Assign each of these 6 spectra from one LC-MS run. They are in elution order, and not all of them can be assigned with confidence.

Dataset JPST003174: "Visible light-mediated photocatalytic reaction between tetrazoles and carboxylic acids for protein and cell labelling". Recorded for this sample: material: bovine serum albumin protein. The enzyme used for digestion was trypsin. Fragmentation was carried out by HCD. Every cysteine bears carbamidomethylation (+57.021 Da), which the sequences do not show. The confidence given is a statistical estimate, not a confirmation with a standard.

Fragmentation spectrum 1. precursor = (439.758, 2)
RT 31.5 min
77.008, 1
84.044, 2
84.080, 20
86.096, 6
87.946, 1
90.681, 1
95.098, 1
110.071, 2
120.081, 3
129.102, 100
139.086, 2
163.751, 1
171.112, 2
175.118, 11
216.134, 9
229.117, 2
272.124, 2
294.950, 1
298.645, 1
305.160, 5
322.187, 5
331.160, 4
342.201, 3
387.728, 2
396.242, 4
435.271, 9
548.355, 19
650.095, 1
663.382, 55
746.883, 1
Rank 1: KSVEIFR, 90%
Fragment ions: 663.382 [y5]; 84.080 [imm K-17]; 175.118 [y1]; 216.134 [b2]; 435.271 [y3]; 86.096 [imm L/I]; 305.160 [y2-17]; 322.187 [y2]; 342.201 [int VEI]; 120.081 [imm F]; 84.044 [imm E-18]

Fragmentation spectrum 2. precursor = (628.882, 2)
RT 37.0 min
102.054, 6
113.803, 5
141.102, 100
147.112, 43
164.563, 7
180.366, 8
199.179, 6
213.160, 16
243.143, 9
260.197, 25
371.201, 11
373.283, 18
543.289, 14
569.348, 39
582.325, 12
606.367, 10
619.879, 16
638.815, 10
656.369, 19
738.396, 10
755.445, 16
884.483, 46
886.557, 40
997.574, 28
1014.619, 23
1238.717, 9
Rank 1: VDRTVDVVLLK, 45%; or EVARESLVLLK, 25%
The evidence is split between these peptides.
Fragment ions under the best match: 884.483 [b8]; 147.112 [y1]; 886.557 [y8]; 997.574 [b9]; 260.197 [y2]; 373.283 [y3]; 619.879 [precursor-18^2+]; 213.160 [int VL]; 371.201 [b3]

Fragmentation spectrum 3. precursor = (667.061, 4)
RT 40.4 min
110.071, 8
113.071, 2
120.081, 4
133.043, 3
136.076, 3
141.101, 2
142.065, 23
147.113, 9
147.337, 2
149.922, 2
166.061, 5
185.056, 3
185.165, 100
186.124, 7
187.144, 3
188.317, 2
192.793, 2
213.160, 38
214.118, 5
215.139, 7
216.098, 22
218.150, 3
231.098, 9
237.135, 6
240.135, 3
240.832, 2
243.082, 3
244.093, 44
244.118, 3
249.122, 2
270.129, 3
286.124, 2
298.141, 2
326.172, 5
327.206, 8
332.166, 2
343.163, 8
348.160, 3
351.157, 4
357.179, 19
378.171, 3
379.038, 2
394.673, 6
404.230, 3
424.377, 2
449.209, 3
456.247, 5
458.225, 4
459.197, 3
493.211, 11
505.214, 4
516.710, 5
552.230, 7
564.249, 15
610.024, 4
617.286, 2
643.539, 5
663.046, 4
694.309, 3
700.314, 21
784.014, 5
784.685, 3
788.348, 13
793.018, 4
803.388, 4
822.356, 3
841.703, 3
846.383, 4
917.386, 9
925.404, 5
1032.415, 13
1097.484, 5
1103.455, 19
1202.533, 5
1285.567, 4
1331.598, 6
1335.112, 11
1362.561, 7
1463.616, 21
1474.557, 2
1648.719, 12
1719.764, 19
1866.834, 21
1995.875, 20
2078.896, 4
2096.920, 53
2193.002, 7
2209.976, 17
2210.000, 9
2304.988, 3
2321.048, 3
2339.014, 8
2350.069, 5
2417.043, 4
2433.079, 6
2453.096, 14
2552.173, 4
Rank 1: unidentified

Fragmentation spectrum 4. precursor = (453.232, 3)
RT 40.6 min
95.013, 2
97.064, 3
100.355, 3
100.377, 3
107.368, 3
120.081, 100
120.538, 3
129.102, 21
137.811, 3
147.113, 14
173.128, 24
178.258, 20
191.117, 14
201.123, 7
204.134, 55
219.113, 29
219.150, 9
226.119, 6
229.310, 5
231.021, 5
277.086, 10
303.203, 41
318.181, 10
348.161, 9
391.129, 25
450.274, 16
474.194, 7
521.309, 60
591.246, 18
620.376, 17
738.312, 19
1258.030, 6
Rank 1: TVM[+15.9949]ENFVAFVGK, 99%
Fragment ions: 120.081 [imm F]; 521.309 [y5]; 204.134 [y2]; 303.203 [y3]; 219.113 [int AF]; 391.129 [int M[+15.9949]EN]; 173.128 [a2]; 129.102 [y1-18]; 738.312 [b6]; 591.246 [b5]; 620.376 [y6]; 450.274 [y4]; 191.117 [int AF-28]; 147.113 [y1]; 318.181 [int FVA]; 277.086 [int M[+15.9949]E]; 348.161 [b3]; 201.123 [b2]

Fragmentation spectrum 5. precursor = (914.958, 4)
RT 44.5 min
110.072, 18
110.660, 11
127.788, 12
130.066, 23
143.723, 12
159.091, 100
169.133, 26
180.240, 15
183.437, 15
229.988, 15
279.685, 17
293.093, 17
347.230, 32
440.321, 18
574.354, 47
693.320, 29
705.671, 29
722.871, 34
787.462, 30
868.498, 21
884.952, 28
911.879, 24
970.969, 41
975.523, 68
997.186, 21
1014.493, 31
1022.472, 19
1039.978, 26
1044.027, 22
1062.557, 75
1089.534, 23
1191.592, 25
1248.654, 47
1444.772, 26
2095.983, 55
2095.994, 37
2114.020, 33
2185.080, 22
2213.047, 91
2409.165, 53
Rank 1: LGVHALSCHGWILGEHGDSSVPVWSGMNVAGVSLK, 90%
Fragment ions: 159.091 [imm W]; 2213.047 [b21]; 1062.557 [y11]; 975.523 [y10]; 2095.983 [b20-18]; 2409.165 [b23]; 574.354 [y6]; 722.871 [b13^2+]; 347.230 [y3]; 1014.493 [b10-18]; 787.462 [y8]; 110.072 [imm H]

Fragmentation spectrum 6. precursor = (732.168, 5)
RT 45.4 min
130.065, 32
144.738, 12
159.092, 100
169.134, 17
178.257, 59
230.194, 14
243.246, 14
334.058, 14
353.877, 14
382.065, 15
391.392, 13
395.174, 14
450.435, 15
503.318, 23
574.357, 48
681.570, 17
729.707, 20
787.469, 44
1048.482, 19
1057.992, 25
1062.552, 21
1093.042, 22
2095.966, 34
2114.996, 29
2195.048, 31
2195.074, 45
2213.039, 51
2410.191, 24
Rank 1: LGVHALSCHGWILGEHGDSSVPVWSGMNVAGVSLK, 60%
Fragment ions: 159.092 [imm W]; 2213.039 [b21]; 574.357 [y6]; 787.469 [y8]; 2095.966 [b20-18]; 2195.048 [b21-18]; 503.318 [y5]; 1062.552 [y11]; 1048.482 [b20-18^2+]